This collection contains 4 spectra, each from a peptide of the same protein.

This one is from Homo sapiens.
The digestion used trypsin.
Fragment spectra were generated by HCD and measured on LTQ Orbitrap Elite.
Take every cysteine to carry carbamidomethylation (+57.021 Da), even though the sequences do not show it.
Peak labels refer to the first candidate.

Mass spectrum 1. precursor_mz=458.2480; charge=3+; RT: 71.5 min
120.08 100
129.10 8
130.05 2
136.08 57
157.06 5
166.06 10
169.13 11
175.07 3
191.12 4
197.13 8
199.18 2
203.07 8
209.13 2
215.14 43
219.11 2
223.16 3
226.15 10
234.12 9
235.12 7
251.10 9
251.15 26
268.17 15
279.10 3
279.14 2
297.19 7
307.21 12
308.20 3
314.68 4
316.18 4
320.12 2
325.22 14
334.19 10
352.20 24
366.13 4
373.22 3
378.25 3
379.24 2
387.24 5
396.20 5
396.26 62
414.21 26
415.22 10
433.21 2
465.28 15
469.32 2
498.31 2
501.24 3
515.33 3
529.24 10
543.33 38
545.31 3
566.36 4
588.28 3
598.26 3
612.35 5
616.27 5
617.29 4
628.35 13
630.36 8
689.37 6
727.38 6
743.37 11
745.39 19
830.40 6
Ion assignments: imm. F 120.08; imm. Y 136.08; int SD-CO 175.07; int AF-CO 191.12; y(2)-H2O 197.13; int SD 203.07; b(2)-NH3 209.13; y(2) 215.14; int AF 219.11; int IH-CO 223.16; b(2) 226.15; int HP 235.12; int DY-CO 251.10; int IH 251.15; int PVA 268.17; int DY 279.10; b(3)-H2O 307.21; b(3)-NH3 308.20; y(5)++ 314.68; b(3) 325.22; y(3)-H2O 334.19; y(3) 352.20; int SDY 366.13; b(4)-H2O 378.25; b(4)-NH3 379.24; b(4) 396.26; int YIH 414.21; y(4) 465.28; a(5) 515.33; int DYIH 529.24; b(5) 543.33; b(6)-H2O 612.35; int PVAFSD 617.29; y(5) 628.35; b(6) 630.36; b(7)-H2O 727.38; y(6) 743.37; b(7) 745.39; y(7) 830.40
Best match: KPVAFSDYIHPV
Confidence: 0.99

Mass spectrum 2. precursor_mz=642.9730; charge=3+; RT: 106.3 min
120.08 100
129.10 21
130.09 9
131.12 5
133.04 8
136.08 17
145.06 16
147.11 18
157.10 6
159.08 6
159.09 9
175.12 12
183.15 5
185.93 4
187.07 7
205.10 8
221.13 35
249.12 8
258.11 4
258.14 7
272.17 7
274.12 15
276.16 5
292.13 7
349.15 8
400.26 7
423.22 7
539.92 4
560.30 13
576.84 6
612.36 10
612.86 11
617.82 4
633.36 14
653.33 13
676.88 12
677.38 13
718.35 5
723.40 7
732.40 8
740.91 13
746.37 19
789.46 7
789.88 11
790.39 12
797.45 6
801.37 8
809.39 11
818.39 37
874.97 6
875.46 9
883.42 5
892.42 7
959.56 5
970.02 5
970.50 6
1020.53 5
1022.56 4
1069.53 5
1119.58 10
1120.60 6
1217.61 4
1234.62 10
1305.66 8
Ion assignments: imm. F 120.08; y(1)-H2O 129.10; y(1)-NH3 130.09; imm. C(cam) 133.04; b(1) 145.06; y(1) 147.11; int GE-CO 159.08; int GE 187.07; int FG 205.10; int GEA 258.11; y(2)-H2O 258.14; b(2)-H2O 274.12; y(2) 276.16; b(2) 292.13; b(3) 349.15; y(3) 423.22; y(9)++ 560.30; y(10)++ 617.82; y(5) 633.36; y(11)++ 653.33; y(13)++ 746.37; y(6) 789.46; y(14)++ 789.88; y(15)-H2O++ 809.39; y(15)++ 818.39; y(16)-NH3++ 883.42; y(8) 959.56; y(10)-NH3 1217.61; y(10) 1234.62; y(11) 1305.66
Best match: [Carbamyl]-TFGSGEADCGLRPLFEK
Confidence: 0.85

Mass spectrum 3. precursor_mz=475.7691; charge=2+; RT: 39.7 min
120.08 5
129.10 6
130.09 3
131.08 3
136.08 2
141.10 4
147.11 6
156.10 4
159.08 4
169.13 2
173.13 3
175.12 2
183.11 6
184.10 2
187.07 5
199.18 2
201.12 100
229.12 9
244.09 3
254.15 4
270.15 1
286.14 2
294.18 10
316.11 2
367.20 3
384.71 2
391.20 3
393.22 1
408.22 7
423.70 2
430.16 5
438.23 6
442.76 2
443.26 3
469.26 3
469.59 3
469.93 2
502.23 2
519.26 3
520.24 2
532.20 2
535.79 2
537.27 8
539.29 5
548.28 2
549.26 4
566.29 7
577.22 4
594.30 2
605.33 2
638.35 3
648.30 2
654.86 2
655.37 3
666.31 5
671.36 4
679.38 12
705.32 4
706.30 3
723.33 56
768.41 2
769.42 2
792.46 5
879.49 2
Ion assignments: y(1)-H2O 129.10; y(1)-NH3 130.09; a(2) 131.08; imm. Y 136.08; y(1) 147.11; b(2) 159.08; b(3)-H2O 254.15; y(3) 367.20; y(4) 438.23; y(5)-NH3 549.26; y(5) 566.29; y(6) 679.38; y(7) 792.46; y(8) 879.49
Best match: ASLLQAGYK
Confidence: 0.99

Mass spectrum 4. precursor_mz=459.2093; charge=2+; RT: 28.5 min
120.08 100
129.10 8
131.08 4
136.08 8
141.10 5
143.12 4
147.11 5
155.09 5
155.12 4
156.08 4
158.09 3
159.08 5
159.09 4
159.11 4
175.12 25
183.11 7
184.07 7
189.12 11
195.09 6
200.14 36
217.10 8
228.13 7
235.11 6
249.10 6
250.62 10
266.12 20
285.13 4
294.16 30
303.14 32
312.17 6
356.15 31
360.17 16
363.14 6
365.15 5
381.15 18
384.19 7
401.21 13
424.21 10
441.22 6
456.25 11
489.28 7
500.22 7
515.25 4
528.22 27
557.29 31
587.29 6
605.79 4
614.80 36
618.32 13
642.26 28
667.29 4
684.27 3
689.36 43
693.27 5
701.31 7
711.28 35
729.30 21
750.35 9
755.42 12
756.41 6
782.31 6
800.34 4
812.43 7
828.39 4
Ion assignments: imm. F 120.08; y(2) 189.12; b(2)-NH3 249.10; b(2) 266.12; b(6)-H2O++ 356.15; b(3)-H2O 363.14; b(6)++ 365.15; b(3) 381.15; a(4) 500.22; b(4) 528.22; b(5) 642.26; b(6)-H2O 711.28; b(6) 729.30; b(7)-H2O 782.31; b(7) 800.34
Best match: HQDFNSAV
Confidence: 0.98

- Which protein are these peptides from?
  Prothrombin (F2, P00734).

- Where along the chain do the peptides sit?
  HQDFNSAV (248-255), TFGSGEADCGLRPLFEK (328-344), KPVAFSDYIHPV (470-481), ASLLQAGYK (490-498).

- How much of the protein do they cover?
  7% of the sequence (46 out of 622 residues).